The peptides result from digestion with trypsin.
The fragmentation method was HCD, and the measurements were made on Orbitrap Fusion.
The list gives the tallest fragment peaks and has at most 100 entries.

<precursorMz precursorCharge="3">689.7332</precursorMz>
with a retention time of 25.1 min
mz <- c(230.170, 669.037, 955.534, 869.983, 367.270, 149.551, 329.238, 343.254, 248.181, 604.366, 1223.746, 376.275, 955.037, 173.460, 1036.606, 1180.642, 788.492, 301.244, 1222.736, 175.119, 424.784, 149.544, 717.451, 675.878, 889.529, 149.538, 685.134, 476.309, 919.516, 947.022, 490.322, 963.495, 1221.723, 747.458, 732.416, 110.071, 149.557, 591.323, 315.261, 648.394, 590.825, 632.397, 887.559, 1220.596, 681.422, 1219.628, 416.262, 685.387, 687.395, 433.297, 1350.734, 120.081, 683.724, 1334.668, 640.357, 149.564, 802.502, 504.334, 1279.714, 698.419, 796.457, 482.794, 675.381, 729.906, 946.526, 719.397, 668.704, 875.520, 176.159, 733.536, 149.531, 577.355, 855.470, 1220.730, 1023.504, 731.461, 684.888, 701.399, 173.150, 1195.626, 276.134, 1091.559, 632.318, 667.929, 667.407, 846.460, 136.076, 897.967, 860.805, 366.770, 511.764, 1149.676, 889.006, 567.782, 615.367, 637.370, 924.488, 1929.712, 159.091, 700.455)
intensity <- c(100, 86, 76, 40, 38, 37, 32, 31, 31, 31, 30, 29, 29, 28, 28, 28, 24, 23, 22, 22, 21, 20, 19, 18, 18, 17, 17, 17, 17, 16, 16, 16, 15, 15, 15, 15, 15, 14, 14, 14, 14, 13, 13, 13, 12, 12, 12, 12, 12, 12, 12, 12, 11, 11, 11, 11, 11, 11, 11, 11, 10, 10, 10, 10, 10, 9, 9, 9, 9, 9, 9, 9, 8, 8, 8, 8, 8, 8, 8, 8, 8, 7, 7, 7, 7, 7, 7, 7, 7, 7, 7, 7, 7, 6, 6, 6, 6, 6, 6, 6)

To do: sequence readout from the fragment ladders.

The precursor is at m/z 689.7332, its charge is 3+, and its neutral mass is 2066.178 Da.

From the C-terminus, the y series, with water plus one proton (19.018) as its origin:
y1 376.275: +357.257 = K(+229.16)
y2 733.536: +357.261 = K(+229.16)
y 1180.642: +447.106 = a gap of unknown composition
y 1279.714: +99.072 = V
y 1350.734: +71.020 = A
MH+ exceeds the last y ion by 716.45, corresponding to a gap of unknown composition

Starting from a proton (1.007), the b series reads from the N-terminus:
b1 329.238: +328.231 = V with the terminal +229.16
b2 476.309: +147.071 = F
b3 604.366: +128.057 = Q
b4 717.451: +113.085 = L/I
b5 788.492: +71.041 = A
b6 887.559: +99.067 = V
b 1219.628: +332.069 = a gap of unknown composition
b 1334.668: +115.040 = D
The last b ion falls 714.51 short of MH+ minus water, which corresponds to perhaps K(+229.16) + K(+229.16)

Partial sequence: [+229.1629]-VFQLAV[332.069 Da]DK[+229.1629]K[+229.1629]. Leu and Ile weigh the same, so both are written L.

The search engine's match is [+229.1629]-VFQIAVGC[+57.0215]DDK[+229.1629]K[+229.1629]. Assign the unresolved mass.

The gap of 332.069 is GC[+57.0215]D, calculated 332.079.
Total: 2066.180 Da calculated, 2066.178 Da from the precursor.

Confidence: confident, 99%
Fragment matches: {"120.081": "immonium F", "230.170": "cleaved tag", "301.244": "a1", "329.238": "b1", "367.270": "y2²⁺", "376.275": "y1", "424.784": "y3²⁺", "476.309": "b2", "590.825": "y6²⁺", "591.323": "y6²⁺ 13C", "604.366": "b3", "640.357": "y7²⁺", "675.878": "y8²⁺", "683.724": "p-H2O³⁺", "717.451": "b4", "732.416": "y9²⁺", "733.536": "y2", "788.492": "b5", "796.457": "y10²⁺", "846.460": "b11²⁺", "869.983": "y11²⁺", "887.559": "b6", "1180.642": "y6", "1219.628": "b9", "1279.714": "y7", "1334.668": "b10", "1350.734": "y8"}
Likely interfering peptide: [+229.1629]-LFSAVQQK[+229.1629], charge 2, m/z 689.93; its peaks: b2 490.322, y2 504.334, b3 577.355, y3 632.397, b4 648.394, y4 731.461, b5 747.458, y5 802.502, b6 875.520, y6 889.529, y7 1036.606